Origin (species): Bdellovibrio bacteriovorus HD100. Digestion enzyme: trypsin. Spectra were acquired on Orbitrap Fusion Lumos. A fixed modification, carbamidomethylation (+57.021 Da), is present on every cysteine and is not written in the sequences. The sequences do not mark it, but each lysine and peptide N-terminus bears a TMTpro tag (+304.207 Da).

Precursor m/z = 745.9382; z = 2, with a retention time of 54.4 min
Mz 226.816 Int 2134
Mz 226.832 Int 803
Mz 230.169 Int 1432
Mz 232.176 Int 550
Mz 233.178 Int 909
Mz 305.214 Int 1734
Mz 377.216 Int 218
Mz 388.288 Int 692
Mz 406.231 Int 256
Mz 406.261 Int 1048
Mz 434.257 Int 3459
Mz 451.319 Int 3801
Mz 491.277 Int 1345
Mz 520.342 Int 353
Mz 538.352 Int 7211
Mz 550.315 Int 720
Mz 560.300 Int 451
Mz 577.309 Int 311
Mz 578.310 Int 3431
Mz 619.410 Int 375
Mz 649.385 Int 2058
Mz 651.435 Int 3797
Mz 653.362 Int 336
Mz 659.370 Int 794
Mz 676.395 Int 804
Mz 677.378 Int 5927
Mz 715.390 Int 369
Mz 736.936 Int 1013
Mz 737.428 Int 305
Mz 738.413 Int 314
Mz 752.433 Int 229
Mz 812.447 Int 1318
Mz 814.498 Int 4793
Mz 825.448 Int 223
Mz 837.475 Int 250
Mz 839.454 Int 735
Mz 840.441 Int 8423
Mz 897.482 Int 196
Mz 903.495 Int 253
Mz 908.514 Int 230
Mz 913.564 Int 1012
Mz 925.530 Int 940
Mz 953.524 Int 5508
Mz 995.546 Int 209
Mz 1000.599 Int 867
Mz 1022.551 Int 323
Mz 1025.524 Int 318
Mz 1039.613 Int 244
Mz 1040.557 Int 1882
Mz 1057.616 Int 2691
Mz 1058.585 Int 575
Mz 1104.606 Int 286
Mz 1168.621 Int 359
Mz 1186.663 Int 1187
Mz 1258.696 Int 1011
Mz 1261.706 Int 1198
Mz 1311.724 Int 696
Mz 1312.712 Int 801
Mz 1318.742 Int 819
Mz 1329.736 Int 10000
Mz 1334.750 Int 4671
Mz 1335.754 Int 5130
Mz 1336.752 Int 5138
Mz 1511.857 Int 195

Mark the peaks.
451.319 [y1], 538.352 [y2], 651.435 [y3], 814.498 [y4], 913.564 [y5], 1000.599 [y6], 1057.616 [y7], 434.257 [b1], 491.277 [b2], 578.310 [b3], 677.378 [b4], 840.441 [b5], 953.524 [b6], 1040.557 [b7], 520.342 [y2-H2O], 1039.613 [y7-H2O], 560.300 [b3-H2O], 659.370 [b4-H2O], 1022.551 [b7-H2O], 406.261 [a1], 550.315 [a3], 649.385 [a4], 812.447 [a5], 925.530 [a6], 736.936 [precursor-H2O++], 737.428 [precursor-NH3++], 305.214 [whole tag]

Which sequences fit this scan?
- EGSVYISK (near certain)